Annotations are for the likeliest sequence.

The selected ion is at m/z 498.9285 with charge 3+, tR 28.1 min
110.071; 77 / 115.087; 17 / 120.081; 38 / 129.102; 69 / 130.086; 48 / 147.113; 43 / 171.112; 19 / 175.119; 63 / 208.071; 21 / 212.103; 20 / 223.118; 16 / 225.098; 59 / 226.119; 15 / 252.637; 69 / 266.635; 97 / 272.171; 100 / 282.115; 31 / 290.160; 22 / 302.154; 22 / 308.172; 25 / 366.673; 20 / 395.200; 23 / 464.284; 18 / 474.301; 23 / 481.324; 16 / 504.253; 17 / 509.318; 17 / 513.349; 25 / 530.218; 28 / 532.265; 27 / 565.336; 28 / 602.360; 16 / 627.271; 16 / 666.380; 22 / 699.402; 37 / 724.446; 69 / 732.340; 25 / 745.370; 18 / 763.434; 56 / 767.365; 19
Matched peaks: 147.113 [y1]; 464.284 [y4]; 565.336 [y5]; 666.380 [y6]; 763.434 [y7]; 225.098 [b2]; 282.115 [b3]; 395.200 [b4]; 532.265 [b5]; 266.635 [b5^2]; 302.154 [b6^2]; 732.340 [b7]; 366.673 [b7^2]; 129.102 [y1-H2O]; 130.086 [y1-NH3]; 171.112 [int. GI]; 308.172 [int. HGI]; 110.071 [imm H]; 120.081 [imm F]
Best match: SHGIHAEPTTFGLK - 0.99
Chemical formula: C67H103N19O20; Error: +0.7 ppm; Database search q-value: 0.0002; Protein match: Adenylosuccinate lyase (HYPDE_33463, N0BE12); Neutral mass: 1493.764 Da

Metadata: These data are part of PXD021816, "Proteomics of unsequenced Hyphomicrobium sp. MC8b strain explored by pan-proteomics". Source species: Hyphomicrobium sp. MC8b. Experimental condition: strain: MC8b; material: cells; medium: mineral minimal medium; time: exponential phase; genome: PRJEB40967. Cleaved with trypsin. The experiment used Q Exactive HF as its mass spectrometer.